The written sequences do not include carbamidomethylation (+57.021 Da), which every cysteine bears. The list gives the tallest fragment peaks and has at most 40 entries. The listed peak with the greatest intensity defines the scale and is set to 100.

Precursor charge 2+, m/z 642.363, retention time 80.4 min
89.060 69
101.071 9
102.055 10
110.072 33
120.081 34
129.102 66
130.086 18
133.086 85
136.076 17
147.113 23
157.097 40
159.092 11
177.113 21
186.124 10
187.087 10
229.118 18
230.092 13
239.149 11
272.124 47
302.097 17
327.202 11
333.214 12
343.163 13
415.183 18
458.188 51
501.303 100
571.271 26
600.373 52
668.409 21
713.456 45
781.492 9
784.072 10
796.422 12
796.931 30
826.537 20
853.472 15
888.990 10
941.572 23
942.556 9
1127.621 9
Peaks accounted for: y(5) = 501.303; a(1) = 129.102; y(6) = 600.373; b(4) = 458.188; b(2) = 272.124; y(7) = 713.456; b(1) = 157.097; b(5) = 571.271; y(9) = 941.572; y(1) = 147.113; y(8) = 826.537; int DADL = 415.183; int DL = 229.118; y(1)-NH3 = 130.086; int DAD = 302.097; b(3) = 343.163; y(3) = 333.214; y(11) = 1127.621
First choice: [Carbamyl]-LDADLLVPASVK
Posterior probability: 99%
Calculated monoisotopic mass: 1282.7133 Da
Explained intensity: 57%
Cleavages seen: 9 of 11
From protein: PH-interacting protein (PHIP, Q8WWQ0)
Precursor neutral mass: 1282.711 Da

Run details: Sample organism: Homo sapiens. Sample details: strain: U2OS; treatment: hydroxyurea; time: 24 h; extract: His10-SUMO-2 conjugate purification (denaturing). Proteolytic enzyme: trypsin. The experiment used HCD for fragmentation.